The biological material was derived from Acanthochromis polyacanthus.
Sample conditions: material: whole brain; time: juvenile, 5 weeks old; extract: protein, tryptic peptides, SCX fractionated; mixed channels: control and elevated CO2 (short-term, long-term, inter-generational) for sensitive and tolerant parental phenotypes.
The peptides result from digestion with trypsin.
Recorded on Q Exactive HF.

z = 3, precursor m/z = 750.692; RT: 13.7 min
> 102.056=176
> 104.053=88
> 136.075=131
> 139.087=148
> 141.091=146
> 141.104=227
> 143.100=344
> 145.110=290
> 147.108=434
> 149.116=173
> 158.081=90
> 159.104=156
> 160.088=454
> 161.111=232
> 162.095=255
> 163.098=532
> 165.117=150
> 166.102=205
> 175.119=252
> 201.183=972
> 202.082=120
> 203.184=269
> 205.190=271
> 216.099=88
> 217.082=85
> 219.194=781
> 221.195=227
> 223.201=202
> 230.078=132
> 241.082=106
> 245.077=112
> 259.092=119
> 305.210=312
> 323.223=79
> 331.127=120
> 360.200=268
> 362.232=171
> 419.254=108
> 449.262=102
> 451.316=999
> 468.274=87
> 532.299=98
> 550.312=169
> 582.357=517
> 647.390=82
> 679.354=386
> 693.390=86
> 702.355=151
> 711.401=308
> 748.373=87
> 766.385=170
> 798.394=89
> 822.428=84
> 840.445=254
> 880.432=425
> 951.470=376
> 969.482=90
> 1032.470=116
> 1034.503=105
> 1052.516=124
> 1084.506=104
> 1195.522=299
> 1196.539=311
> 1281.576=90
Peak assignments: {"y1": 451.316, "y2": 582.357, "b6": 880.432, "b4": 679.354, "b7": 951.470, "cleaved tag": 305.210, "y3": 711.401, "y4": 840.445, "imm. E": 102.056, "b1": 362.232, "b5": 766.385, "b3": 550.312, "b8": 1052.516, "b8-H2O": 1034.503, "y6": 1084.506, "b2": 449.262, "b3-H2O": 532.299, "y5": 969.482, "b10": 1281.576, "imm. M": 104.053, "b5-H2O": 748.373, "y3-H2O": 693.390, "y4-H2O": 822.428}
Assignment: (itraq8)-GSTESNATNDEEEMK(itraq8) [99%]
Elemental formula: C76[13C]14H148N24[15N]2O38S; Calculated monoisotopic mass: 2249.0579 Da; Intensity explained: 36%; Bond coverage: 14 of 14; Precursor neutral mass: 2249.054 Da; Stretches of unproven order: none